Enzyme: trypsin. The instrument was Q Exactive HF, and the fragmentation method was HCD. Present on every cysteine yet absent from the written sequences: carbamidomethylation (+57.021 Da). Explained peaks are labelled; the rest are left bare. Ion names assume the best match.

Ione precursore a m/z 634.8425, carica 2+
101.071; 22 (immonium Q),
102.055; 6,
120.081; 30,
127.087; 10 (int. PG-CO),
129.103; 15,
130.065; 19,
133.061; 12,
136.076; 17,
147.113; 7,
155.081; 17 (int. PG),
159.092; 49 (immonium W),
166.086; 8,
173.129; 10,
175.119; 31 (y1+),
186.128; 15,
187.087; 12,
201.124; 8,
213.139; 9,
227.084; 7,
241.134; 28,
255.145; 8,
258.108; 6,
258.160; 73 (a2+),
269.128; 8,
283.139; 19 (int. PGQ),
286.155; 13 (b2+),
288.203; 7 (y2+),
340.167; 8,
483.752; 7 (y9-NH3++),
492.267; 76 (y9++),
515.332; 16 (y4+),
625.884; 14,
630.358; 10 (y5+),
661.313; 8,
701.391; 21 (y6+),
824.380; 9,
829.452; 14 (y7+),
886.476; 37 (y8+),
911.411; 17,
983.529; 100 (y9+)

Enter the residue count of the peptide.
The peptide is 11 residues long.

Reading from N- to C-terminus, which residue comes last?
R (arginine).

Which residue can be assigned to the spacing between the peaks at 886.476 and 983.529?
A difference of 97.053 is observed; it matches proline (P), residue mass 97.053.

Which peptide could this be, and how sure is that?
{"WVPGQADNLLR": "99%"}